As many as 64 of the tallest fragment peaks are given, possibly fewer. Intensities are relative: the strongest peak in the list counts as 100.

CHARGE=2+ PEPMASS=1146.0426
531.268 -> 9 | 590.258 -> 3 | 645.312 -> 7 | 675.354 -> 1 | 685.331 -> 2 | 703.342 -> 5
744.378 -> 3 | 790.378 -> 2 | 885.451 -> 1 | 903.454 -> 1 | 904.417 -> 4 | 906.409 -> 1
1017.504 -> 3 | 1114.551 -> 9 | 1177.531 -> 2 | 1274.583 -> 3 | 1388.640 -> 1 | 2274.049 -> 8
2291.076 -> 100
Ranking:
- LC(cam)STQLSLNC(cam)PLC(cam)VNPVC(cam)R [almost certain]
Chemical formula: C93H159N29O30S4; Calculated mass: 2290.0690 Da; Share of listed intensity explained: 93%; Bond coverage: 11 of 18; From protein: Ferrochelatase, mitochondrial (Fech, P22315); Species: Mus musculus; Neutral mass: 2290.071 Da; Order not fixed by the main ion series: L1-Q5, P16-R19
Peak annotations:
531.268 -> 9 y4 | 590.258 -> 3 b5 | 645.312 -> 7 y5 | 675.354 -> 1 ? | 685.331 -> 2 b6-H2O | 703.342 -> 5 b6
744.378 -> 3 y6 | 790.378 -> 2 b7 | 885.451 -> 1 b8-H2O | 903.454 -> 1 b8 | 904.417 -> 4 y7 | 906.409 -> 1 ?
1017.504 -> 3 b9 | 1114.551 -> 9 y9 | 1177.531 -> 2 b10 | 1274.583 -> 3 b11 | 1388.640 -> 1 y11 | 2274.049 -> 8 ?
2291.076 -> 100 precursor

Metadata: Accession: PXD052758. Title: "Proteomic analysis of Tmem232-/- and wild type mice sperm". The sample material stems from Mus musculus. The sample: material: sperm from caudal epididymis; time: 8 weeks old; multiplexed genotypes: Tmem232 knockout and wild type. The protein sample was treated with trypsin for digestion. What were the spectra measured on? timsTOF Pro. Note that fragments of known charge are reported as if singly charged.